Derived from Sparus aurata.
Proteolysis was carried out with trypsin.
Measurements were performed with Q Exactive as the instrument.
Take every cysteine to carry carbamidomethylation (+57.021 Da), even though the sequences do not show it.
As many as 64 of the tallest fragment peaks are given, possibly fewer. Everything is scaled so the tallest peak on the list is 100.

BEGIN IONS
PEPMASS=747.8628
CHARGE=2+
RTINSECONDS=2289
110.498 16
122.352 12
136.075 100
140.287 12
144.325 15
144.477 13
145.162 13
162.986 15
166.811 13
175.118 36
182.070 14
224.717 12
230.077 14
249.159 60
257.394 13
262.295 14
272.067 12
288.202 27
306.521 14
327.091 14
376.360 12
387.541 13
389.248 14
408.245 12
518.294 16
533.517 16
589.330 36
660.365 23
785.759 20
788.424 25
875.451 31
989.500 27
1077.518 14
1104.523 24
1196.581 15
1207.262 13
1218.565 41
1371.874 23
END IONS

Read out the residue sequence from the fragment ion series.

Precursor m/z 747.8628, charge 2+, neutral mass 1493.711 Da.

y series, C-terminal residue first, counted from water plus a proton (19.018):
y1 175.118: +156.100 = R
y2 288.202: +113.084 = L/I
y3 389.248: +101.046 = T
y4 518.294: +129.046 = E
y5 589.330: +71.036 = A
y6 660.365: +71.035 = A
y8 875.451: +215.086 = maybe N + T, or Q + S; order not shown
y9 989.500: +114.049 = N
y10 1104.523: +115.023 = D
y11 1218.565: +114.042 = N
Whole peptide (MH+) minus the last y ion: 276.15 = maybe L/I + Y; order not shown

Result: (276.15 Da)NDN(215.086 Da)AAETLR, incomplete where a mass is shown. Mass does not tell L from I, so L stands for either.

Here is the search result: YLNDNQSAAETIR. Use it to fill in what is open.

- YL: calculated 276.147, observed 276.15
- QS: calculated 215.091, observed 215.086
Its calculated mass is 1493.711 Da, and the precursor gives 1493.711.

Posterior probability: 98%
Peak assignments:
ion	m/z
imm. Y	136.075
y1	175.118
int(ND)	230.077
a2	249.159
y2	288.202
y3	389.248
y4	518.294
y5	589.330
y6	660.365
y8	875.451
y9	989.500
y10	1104.523
y11	1218.565